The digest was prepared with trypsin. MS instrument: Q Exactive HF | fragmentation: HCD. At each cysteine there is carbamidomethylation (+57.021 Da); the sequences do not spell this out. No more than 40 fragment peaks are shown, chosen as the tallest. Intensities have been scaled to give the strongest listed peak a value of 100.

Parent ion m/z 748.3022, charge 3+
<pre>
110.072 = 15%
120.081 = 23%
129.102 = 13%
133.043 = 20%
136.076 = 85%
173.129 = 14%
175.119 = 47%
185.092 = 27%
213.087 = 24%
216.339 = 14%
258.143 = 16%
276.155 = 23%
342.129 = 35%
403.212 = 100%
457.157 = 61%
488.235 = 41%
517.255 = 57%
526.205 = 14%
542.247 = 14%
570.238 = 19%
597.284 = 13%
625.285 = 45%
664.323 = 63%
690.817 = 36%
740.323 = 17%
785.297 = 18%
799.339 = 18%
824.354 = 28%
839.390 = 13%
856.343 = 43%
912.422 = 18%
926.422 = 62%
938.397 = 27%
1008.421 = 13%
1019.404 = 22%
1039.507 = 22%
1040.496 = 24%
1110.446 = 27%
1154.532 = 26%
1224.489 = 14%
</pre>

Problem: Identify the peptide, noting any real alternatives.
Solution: LDCHVCAYNGDNCFNPMR [almost certain]

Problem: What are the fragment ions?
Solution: 110.072 = immonium H; 120.081 = immonium F; 133.043 = immonium C(cam); 136.076 = immonium Y; 175.119 = y1; 403.212 = y3; 517.255 = y4; 526.205 = b4; 664.323 = y5; 824.354 = y6; 856.343 = b7; 938.397 = y7; 1019.404 = b8; 1110.446 = y9; 1224.489 = y10

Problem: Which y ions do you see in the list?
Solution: y1, y3, y4, y5, y6, y7, y9 and y10.